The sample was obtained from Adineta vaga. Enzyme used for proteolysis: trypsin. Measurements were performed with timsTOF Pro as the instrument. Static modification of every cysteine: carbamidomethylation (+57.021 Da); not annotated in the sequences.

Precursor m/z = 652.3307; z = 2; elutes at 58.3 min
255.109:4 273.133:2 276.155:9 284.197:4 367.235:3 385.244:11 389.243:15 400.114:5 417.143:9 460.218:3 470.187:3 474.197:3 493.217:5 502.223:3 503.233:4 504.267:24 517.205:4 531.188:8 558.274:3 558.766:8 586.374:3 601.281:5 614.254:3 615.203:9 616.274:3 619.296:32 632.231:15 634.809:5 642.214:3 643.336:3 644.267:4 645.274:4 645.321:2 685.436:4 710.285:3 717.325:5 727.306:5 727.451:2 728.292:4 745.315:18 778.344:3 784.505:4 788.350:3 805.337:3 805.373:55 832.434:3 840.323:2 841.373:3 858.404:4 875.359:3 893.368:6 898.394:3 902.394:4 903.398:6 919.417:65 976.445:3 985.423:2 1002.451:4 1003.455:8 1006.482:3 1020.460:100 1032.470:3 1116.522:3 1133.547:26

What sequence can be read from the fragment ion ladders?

With a charge of 2+, the precursor at m/z 652.3307 amounts to 1302.647 Da as a neutral molecule.

y-ion ladder, read starting at the C-terminus, from H2O plus a proton (19.018):
y2 276.155: +257.137 = possibly E + K, or R + T
y3 389.243: +113.088 = L/I
y4 504.267: +115.024 = D
y5 619.296: +115.029 = D
y6 805.373: +186.077 = W
y7 919.417: +114.044 = N
y8 1020.460: +101.043 = T
y9 1133.547: +113.087 = L/I
From: last y ion; to: whole peptide (MH+); difference: 170.11 = possibly A + V, or G + L/I

b series, reading in from the N-terminus, initial value a proton (1.007):
b 284.197: +283.190 = an open gap
b 385.244: +101.047 = T

These steps get as far as [170.11 Da]LTNWDDL[257.137 Da], leaving the gaps open. Mass does not tell L from I, so L stands for either.

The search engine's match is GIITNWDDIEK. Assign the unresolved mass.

Gap 170.11 -> GI (170.106)
Gap 257.137 -> EK (257.138)
Peptide mass: 1302.646 Da (calculated).

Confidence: 0.99
Fragment assignments: y2 = 276.155; b3 = 284.197; b4-H2O = 367.235; b4 = 385.244; y3 = 389.243; int. WDD = 417.143; y7++ = 460.218; y8-NH3++ = 502.223; y4 = 504.267; int. TNWD = 517.205; y9-H2O++ = 558.274; y9-NH3++ = 558.766; y5-H2O = 601.281; y5 = 619.296; y6-NH3 = 788.350; y6 = 805.373; b8-NH3 = 898.394; y7-NH3 = 902.394; y7 = 919.417; y8-H2O = 1002.451; y8 = 1020.460; y9-NH3 = 1116.522; y9 = 1133.547